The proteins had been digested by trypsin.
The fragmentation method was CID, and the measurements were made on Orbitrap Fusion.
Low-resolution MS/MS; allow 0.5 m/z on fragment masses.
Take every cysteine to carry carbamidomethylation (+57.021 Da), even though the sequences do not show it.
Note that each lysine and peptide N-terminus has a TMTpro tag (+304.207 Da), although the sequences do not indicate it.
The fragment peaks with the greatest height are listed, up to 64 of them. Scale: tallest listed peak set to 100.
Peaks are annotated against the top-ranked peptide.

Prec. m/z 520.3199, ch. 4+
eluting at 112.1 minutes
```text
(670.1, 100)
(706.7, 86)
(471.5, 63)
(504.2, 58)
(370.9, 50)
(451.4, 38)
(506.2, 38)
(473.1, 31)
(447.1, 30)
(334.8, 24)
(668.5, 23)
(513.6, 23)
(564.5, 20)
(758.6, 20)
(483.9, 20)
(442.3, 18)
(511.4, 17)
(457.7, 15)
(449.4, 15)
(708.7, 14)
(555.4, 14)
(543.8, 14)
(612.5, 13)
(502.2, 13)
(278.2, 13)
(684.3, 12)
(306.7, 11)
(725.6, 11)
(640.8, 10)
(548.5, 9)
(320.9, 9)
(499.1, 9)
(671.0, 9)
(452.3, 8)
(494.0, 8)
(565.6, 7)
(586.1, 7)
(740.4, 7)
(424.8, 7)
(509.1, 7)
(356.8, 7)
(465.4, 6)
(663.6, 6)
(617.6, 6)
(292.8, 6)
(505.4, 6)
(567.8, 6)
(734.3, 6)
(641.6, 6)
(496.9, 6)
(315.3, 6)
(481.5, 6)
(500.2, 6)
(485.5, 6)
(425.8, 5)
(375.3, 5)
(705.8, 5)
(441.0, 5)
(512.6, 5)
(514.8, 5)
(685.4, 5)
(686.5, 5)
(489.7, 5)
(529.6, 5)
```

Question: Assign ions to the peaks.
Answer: y1 +K 451.4, y5^2+ 473.1, y6^2+ +L 529.6, y7^2+ +L 586.1, y9^2+ +PA 670.1, b1 +H 442.3, b3 +GL 612.5, b3^2+ 306.7, b4 +Q 740.4, b4^2+ 370.9, b7^2+ +PAL 511.4, b9^2+ +LV 617.6, a2 471.5, y1 13C 452.3

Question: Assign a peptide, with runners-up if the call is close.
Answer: HGLQPALLVHWAK - fairly confident

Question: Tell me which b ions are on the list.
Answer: b1, b3, b4, b7 and b9.

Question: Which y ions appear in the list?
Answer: y1, y5, y6, y7 and y9.